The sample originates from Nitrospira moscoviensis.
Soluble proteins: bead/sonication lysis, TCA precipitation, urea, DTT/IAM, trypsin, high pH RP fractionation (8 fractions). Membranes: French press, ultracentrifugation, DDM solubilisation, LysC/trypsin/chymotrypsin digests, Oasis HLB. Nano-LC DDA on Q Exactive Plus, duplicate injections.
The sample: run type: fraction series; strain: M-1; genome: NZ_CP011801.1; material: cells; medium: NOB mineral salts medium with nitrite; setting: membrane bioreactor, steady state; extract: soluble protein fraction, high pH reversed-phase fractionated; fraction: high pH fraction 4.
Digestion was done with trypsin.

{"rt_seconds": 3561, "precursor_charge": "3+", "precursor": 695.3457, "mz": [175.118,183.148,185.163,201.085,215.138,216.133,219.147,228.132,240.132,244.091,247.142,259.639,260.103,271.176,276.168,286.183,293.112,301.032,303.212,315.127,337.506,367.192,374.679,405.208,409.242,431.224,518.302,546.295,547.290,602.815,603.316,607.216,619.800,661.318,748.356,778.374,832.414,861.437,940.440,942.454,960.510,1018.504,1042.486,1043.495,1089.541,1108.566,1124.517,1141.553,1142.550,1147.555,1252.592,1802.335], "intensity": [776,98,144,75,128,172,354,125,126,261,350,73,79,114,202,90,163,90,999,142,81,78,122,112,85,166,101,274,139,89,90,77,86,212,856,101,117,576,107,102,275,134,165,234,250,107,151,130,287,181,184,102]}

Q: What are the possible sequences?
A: FKEINEAYEVLSDQDKR (firm, 99%)

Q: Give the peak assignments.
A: {"175.118": "y1+", "201.085": "internal EA", "228.132": "internal IN", "244.091": "internal NE", "276.168": "b2+", "286.183": "y2-NH3+", "293.112": "internal YE", "303.212": "y2+", "315.127": "internal NEA", "374.679": "y6++", "405.208": "b3+", "431.224": "y7++", "518.302": "b4+", "546.295": "y4+", "661.318": "y5+", "748.356": "y6+", "832.414": "b7+", "861.437": "y7+", "960.510": "y8+", "1089.541": "y9+", "1124.517": "b9+", "1252.592": "y10+"}